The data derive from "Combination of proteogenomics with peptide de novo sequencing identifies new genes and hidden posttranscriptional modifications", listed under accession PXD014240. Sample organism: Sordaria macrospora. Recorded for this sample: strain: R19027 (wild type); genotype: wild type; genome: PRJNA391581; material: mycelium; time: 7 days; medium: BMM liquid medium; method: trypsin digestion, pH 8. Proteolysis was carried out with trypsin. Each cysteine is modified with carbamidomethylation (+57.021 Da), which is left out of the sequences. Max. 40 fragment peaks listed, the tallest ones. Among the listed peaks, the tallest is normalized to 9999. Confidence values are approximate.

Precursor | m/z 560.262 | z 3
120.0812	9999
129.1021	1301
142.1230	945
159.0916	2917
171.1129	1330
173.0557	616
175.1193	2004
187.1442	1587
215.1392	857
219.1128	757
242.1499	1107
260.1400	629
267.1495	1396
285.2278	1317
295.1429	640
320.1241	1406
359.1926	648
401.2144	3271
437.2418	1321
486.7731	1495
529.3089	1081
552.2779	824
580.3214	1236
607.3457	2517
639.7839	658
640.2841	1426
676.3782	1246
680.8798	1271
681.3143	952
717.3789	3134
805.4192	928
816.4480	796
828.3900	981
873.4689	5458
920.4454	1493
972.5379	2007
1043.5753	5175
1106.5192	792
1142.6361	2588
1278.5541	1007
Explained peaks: F immonium (120.08), W immonium (159.09), y1 (175.12), a2 (187.14), b2 (215.14), b3 (401.21), y4 (529.31), b11^2 (639.78), y5 (676.38), y6 (805.42), y7 (920.45), y9 (1106.52), b11 (1278.55)
Interpretation: LTWGDDADEFKPER
Match confidence: 99%
Chemical formula: C74H107N19O26; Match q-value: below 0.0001; From protein: Cytochrome P450 (SMACR_00697, A0A8S8ZV71); Residues: 417-430; Taxon: Sordaria macrospora; Observed mass: 1677.764 Da
Further peaks fit a co-eluting peptide: GDFFAVAVGVHNYKR/3 at m/z 560.63, with b2 (173.06), b3 (320.12), y4 (580.32), y5 (717.38), y6 (816.45), y7 (873.47), y8 (972.54), y9 (1043.58), y10 (1142.64)